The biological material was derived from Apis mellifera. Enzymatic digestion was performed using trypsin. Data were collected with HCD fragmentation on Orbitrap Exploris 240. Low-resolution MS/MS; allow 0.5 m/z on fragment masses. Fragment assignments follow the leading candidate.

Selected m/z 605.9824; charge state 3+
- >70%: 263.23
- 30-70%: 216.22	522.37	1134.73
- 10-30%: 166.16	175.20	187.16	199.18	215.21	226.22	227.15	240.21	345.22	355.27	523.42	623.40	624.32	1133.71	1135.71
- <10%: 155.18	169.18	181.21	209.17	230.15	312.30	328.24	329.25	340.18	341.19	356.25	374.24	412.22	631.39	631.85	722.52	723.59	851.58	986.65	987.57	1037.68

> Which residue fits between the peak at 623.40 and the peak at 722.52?
Spacing 99.12 -> valine (V), residue mass 99.07.

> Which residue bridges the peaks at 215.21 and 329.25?
gap=114.04; residue=asparagine (N); residue mass=114.04

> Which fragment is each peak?
175.20	y1 +R
312.30	y2 +H
522.37	y4 +PI
623.40	y5 +T
722.52	y6 +V
851.58	y7 +E
1133.71	y10 +PGQ
631.39	y11++ +K
215.21	b2 +VD
329.25	b3 +N
187.16	a2

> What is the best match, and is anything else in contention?
VDNPEKPGQEVTPIHR, probability 99%

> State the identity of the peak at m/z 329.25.
The ion at m/z 329.25 is b3, corresponding to the first 3 residues (VDN), charge 1+.